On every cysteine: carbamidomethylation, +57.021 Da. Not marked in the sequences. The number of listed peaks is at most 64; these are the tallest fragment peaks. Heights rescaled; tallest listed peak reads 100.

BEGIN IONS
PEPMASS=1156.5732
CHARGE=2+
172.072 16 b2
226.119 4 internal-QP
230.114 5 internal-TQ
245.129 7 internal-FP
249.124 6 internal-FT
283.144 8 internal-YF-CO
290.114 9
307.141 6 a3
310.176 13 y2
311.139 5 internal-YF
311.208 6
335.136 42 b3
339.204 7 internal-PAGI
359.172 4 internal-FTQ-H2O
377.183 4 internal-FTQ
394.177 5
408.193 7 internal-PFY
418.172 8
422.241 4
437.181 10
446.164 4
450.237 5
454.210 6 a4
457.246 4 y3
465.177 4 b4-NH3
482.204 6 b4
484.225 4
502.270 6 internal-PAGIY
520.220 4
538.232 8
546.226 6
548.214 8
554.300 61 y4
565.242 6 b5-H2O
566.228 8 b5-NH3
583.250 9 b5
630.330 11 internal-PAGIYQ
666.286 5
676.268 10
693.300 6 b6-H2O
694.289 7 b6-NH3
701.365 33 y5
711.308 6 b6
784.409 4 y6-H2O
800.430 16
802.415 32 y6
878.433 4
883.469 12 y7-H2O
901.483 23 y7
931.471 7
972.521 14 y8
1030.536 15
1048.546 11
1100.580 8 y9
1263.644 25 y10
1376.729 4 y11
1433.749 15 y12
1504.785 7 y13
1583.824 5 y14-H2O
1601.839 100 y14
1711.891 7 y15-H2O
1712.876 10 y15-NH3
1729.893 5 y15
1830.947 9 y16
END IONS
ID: GNYFTQPAGIYQAVTFPFYK
Chance of being right: 99%
Not ruled out: none
Modified residues: none
Theoretical neutral mass: 2311.1314 Da
Precursor mass error: +0.2 ppm
Explained intensity: 80%
Backbone bonds with an ion: 17 of 19
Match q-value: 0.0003
From protein: Oligopeptide-binding protein OppA (oppA2, A0ABY3YZP0)
Residues: 282-301
Protein's organism: Streptomyces rimosus
Precursor neutral mass: 2311.132 Da

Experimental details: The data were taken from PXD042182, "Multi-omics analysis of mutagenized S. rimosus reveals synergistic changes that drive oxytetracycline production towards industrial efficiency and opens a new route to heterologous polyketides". The sample material stems from Streptomyces rimosus subsp. rimosus. The sample: material: cells. enzyme=trypsin. The instrument was Q Exactive HF. Fragment peaks have been charge-reduced to 1+ wherever their charge could be determined.